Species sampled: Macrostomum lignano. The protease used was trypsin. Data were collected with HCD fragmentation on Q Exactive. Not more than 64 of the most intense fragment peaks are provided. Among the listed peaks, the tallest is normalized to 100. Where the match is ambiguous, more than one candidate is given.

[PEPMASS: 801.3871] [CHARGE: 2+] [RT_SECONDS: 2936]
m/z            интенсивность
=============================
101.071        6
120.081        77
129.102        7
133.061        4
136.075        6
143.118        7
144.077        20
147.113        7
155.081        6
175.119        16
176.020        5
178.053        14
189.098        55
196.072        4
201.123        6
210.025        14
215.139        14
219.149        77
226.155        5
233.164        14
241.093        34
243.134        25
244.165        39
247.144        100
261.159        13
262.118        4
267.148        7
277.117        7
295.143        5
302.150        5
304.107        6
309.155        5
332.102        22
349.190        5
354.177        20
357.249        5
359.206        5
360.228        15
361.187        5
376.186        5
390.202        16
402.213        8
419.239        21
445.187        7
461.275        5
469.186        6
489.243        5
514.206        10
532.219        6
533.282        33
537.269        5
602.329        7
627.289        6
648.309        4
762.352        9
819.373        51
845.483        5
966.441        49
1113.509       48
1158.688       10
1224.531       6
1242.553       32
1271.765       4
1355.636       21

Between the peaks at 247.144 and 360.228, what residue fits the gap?
Difference 113.084, in line with leucine or isoleucine (L/I) (residue mass 113.084).

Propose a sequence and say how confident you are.
VFLEFFGNDNPFR
P(correct): 0.99

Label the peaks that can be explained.
120.08 [imm F]; 175.12 [y1]; 215.14 [internal LE-CO]; 219.15 [a2]; 233.16 [internal FL-CO]; 243.13 [internal LE]; 247.14 [b2]; 261.16 [internal FL]; 267.15 [internal FF-CO]; 277.12 [internal EF]; 295.14 [internal FF]; 360.23 [b3]; 390.20 [internal FLE]; 402.21 [y3-NH3]; 419.24 [y3]; 533.28 [y4]; 537.27 [internal FLEF]; 648.31 [y5]; 762.35 [y6]; 819.37 [y7]; 966.44 [y8]; 1113.51 [y9]; 1224.53 [y10-H2O]; 1242.55 [y10]; 1355.64 [y11]

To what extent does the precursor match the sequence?
Calculation gives m/z 801.3910, hence an error of -4.9 ppm.

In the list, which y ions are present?
y1, y3, y4, y5, y6, y7, y8, y9, y10 and y11.

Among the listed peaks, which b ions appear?
b2 and b3.